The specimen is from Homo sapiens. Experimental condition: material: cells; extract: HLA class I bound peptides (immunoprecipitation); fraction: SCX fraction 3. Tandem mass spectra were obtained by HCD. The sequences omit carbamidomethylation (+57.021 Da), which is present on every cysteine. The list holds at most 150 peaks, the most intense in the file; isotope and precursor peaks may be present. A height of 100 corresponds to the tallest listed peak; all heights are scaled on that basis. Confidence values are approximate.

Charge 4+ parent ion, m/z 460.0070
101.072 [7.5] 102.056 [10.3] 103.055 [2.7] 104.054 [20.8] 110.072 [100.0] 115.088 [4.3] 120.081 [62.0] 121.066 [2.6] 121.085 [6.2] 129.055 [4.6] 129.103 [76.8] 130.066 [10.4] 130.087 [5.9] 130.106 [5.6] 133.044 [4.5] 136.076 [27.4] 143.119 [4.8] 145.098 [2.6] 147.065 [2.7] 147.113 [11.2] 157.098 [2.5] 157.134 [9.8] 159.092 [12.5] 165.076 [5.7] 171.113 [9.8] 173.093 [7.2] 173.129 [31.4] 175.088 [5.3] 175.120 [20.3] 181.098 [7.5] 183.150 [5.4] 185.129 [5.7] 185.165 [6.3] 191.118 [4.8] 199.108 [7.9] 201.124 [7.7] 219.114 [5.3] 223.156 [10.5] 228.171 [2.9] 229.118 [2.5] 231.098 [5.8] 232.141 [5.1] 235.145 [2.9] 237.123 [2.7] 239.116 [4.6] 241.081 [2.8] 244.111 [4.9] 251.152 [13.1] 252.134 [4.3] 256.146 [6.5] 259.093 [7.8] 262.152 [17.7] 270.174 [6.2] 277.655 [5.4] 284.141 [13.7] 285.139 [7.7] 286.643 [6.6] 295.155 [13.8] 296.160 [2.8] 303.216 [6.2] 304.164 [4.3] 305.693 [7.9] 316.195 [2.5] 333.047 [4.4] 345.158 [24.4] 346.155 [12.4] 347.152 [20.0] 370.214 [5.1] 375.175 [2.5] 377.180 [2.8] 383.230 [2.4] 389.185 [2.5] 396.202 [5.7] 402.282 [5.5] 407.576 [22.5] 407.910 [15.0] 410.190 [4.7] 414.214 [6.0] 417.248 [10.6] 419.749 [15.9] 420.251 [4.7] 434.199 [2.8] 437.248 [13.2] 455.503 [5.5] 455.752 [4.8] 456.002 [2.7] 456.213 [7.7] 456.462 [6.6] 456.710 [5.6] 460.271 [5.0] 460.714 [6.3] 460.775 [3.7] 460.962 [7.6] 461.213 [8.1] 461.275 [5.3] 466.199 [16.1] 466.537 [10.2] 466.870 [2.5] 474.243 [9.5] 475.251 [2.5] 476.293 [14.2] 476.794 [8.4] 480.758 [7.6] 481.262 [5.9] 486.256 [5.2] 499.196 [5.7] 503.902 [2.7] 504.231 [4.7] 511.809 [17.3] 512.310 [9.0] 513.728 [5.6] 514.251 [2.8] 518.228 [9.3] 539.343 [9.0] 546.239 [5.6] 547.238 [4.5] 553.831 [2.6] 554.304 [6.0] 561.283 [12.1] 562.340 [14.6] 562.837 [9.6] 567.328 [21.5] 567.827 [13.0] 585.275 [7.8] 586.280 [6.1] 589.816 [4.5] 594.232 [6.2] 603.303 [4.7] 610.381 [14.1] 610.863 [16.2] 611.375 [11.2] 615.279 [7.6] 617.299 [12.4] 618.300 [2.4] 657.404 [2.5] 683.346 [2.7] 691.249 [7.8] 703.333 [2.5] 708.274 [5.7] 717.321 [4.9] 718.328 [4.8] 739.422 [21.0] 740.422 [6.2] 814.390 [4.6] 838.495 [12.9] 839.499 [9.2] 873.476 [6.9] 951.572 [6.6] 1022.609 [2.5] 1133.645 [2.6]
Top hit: MKEEVPTALVEAHVRK (high)
Chemical formula: C80H137N23O24S
Precursor error: +3.3 ppm
Cleavages seen: 13 of 15
From protein: SWI/SNF complex subunit SMARCC2 (SMARCC2, Q8TAQ2)
Protein positions: 703-718
Neutral mass: 1835.999 Da
Assigned peaks:
- E immonium, 102.056
- M immonium, 104.054
- H immonium, 110.072
- y1-H2O, 129.103
- y1-NH3, 130.087
- y1-H2O+i, 130.106
- y1, 147.113
- y4^2, 270.174
- y2, 303.216
- y5^2, 305.693
- y6^2, 370.214
- int. PTAL, 383.230
- b3, 389.185
- y3, 402.282
- y11^3, 407.576
- y11^3+i, 407.910
- y7^2, 419.749
- y7^2+i, 420.251
- prec-H2O^4, 455.503
- prec-NH3^4, 455.752
- prec-NH3^4+i, 456.002
- y8^2, 476.293
- y8^2+i, 476.794
- int. KEEV, 486.256
- y9^2, 511.809
- y9^2+i, 512.310
- b4, 518.228
- y4, 539.343
- y10^2, 562.340
- y10^2+i, 562.837
- y5, 610.381
- y11^2, 610.863
- b5, 617.299
- b5+i, 618.300
- y6, 739.422
- y6+i, 740.422
- y7, 838.495
- y7+i, 839.499
- y8, 951.572
- y9, 1022.609